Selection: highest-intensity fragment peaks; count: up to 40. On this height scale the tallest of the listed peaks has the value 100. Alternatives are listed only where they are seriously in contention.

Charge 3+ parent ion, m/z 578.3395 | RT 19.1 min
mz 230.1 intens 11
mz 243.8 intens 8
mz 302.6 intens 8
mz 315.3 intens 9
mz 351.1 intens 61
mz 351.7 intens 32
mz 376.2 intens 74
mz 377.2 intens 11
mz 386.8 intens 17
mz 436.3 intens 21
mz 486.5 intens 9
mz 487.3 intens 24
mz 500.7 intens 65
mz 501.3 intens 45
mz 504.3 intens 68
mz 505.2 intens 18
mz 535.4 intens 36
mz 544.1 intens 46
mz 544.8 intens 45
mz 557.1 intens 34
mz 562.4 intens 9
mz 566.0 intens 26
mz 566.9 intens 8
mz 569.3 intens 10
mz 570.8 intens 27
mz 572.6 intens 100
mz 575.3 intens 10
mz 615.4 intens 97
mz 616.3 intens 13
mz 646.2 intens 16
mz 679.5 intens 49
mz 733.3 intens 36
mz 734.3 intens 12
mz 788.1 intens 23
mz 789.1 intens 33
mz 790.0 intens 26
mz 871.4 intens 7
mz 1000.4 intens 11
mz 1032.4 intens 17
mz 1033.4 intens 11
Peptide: [+229.1629]-LRSDAVESAAQK[+229.1629], probability 99%
Modified residues: a TMT 6/10/11-plex tag on the N-terminus and a TMT 6/10/11-plex tag on K12 | Formula: C68[13C]8H131N19[15N]2O24 | Theoretical neutral mass: 1731.9885 Da | Error: +4.7 ppm | Intensity explained: 68% | Backbone bonds with an ion: 8 of 11 | Protein: Probable RNA polymerase II nuclear localization protein SLC7A6OS (SLC7A6OS, Q96CW6) | Measured neutral mass: 1731.997 Da | Stretches of unproven order: L1-D4
What each peak is:
mz 230.1 intens 11 "?"
mz 243.8 intens 8 "?"
mz 302.6 intens 8 "?"
mz 315.3 intens 9 "?"
mz 351.1 intens 61 "b4++"
mz 351.7 intens 32 "?"
mz 376.2 intens 74 "y1"
mz 377.2 intens 11 "y1 13C"
mz 386.8 intens 17 "b5++"
mz 436.3 intens 21 "b6++"
mz 486.5 intens 9 "?"
mz 487.3 intens 24 "y2-NH3"
mz 500.7 intens 65 "b7++"
mz 501.3 intens 45 "?"
mz 504.3 intens 68 "y2"
mz 505.2 intens 18 "y2 13C"
mz 535.4 intens 36 "?"
mz 544.1 intens 46 "b8++"
mz 544.8 intens 45 "?"
mz 557.1 intens 34 "?"
mz 562.4 intens 9 "?"
mz 566.0 intens 26 "?"
mz 566.9 intens 8 "?"
mz 569.3 intens 10 "b3-NH3"
mz 570.8 intens 27 "b9-H2O++"
mz 572.6 intens 100 "prec-H2O+++"
mz 575.3 intens 10 "y3"
mz 615.4 intens 97 "b10++"
mz 616.3 intens 13 "?"
mz 646.2 intens 16 "y4"
mz 679.5 intens 49 "b11++"
mz 733.3 intens 36 "y5"
mz 734.3 intens 12 "y5 13C"
mz 788.1 intens 23 "?"
mz 789.1 intens 33 "?"
mz 790.0 intens 26 "?"
mz 871.4 intens 7 "b6"
mz 1000.4 intens 11 "b7"
mz 1032.4 intens 17 "y8"
mz 1033.4 intens 11 "y8 13C"

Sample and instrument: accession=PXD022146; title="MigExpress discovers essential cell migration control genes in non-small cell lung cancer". The sample analysed here came from Homo sapiens. Recorded for this sample: material: cultured cells (cell lysate); medium: RPMI with 10% FBS. Protease used: trypsin. Spectra from Orbitrap Fusion Lumos, fragmentation method CID. Expect fragment mass errors of up to 0.5 m/z.